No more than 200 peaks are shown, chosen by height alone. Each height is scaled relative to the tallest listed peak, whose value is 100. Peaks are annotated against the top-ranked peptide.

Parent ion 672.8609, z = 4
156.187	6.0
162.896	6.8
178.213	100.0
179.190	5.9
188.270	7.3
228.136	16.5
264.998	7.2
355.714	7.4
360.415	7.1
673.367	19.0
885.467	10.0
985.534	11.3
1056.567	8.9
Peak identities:
| m/z | ion |
|---|---|
| 985.534 | y(9) |
| 1056.567 | y(10) |
| 228.136 | b(2) |
ID: INVSGLTTK(gg)NLDYVATSIHEAVTK, 60%

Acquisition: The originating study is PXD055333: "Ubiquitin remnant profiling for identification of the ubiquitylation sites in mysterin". Sample: Homo sapiens. Conditions of this sample: strain: HEK293T; material: cells; genotype: mysterin RING finger and RZ finger mutant (H4014N/H4509A) overexpression; extract: K-ε-GG ubiquitin remnant peptide enrichment. Digested with trypsin. Instrument: Orbitrap Fusion Lumos, HCD.